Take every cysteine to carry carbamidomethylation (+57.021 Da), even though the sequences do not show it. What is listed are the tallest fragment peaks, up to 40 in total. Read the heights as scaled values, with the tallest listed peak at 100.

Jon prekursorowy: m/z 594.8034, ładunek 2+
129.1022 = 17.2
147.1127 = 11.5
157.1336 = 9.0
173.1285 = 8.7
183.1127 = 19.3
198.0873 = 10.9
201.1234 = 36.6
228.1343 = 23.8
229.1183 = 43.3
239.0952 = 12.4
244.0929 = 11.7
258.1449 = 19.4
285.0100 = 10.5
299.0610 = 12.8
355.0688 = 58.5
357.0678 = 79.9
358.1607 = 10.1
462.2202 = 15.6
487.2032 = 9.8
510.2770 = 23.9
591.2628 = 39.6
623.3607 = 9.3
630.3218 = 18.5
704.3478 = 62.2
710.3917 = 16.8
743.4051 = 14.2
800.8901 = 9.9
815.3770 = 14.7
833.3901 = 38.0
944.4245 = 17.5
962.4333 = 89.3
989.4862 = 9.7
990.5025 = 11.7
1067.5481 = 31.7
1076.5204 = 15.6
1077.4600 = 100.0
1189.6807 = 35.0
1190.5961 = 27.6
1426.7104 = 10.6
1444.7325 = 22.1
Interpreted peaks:
* 510.2770 = y5
* 623.3607 = y6 +I
* 710.3917 = y7 +S
* 201.1234 = b2 +LS
* 183.1127 = b2-H2O
* 173.1285 = a2
ID: LSDYSIGPNSK(+8) (highly likely, 90%); alternatively IIEIEDEAEK (less likely, 5%)
Different peptides fit this precursor.
Mods: a heavy SILAC label on K11
Elemental formula: C45[13C]6H81N11[15N]2O19
Calculated mass: 1187.5914 Da
Mass error: +0.7 ppm
Intensity explained: 11%
Bonds covered: 4 of 10
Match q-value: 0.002
Protein's organism: Homo sapiens
Observed mass: 1187.592 Da

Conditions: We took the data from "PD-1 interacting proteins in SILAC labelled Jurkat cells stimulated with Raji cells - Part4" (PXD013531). The specimen is from Homo sapiens. Conditions of this sample: strain: Jurkat T cells with heavy-labelled Raji B cells; material: PD-1-OST affinity-purified complexes from cell lysate; extract: Strep-Tactin affinity purification. Protein digestion was performed with trypsin. Run on Orbitrap Fusion Lumos. The peak lists were processed by MaxQuant, which moves fragments of known charge to their 1+ m/z.